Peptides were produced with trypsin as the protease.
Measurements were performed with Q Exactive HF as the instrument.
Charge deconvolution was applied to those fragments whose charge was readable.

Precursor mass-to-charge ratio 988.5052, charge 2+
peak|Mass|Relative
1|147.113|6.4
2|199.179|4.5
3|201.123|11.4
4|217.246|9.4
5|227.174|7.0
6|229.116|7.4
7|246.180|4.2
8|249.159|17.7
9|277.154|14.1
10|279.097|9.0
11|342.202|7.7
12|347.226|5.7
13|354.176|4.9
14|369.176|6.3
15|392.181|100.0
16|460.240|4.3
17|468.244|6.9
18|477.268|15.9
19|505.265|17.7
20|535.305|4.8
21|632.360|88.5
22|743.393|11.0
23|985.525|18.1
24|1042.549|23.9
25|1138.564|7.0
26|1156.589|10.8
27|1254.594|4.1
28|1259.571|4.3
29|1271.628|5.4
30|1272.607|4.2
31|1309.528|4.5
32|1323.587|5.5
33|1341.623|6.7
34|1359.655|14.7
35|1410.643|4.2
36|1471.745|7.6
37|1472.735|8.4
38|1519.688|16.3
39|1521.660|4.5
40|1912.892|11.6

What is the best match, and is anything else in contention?
IYDILSDNGPQQPSTTVK
P(correct): 99%

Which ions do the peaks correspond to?
b3 392.181; y6 632.360; y10 1042.549; y9 985.525; b4 505.265; a2 249.159; a4 477.268; b2 277.154; int(LS) 201.123; y7-NH3 743.393; y11 1156.589; int(YD) 279.097; int(DIL) 342.202; y14 1471.745; int(DI) 229.116; y11-H2O 1138.564; int(IL) 227.174; y13-NH3 1341.623; y1 147.113; y3 347.226; y12 1271.628; int(PQQ) 354.176; y5 535.305; int(IL-CO) 199.179; y2 246.180; y12-NH3 1254.594

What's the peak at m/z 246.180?
Identity of m/z 246.180: y2 - the last 2 residues (VK), charge 1+.

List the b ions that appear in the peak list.
b2, b3 and b4.

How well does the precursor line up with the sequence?
Theoretical m/z = 988.5022, thus error = +3.0 ppm.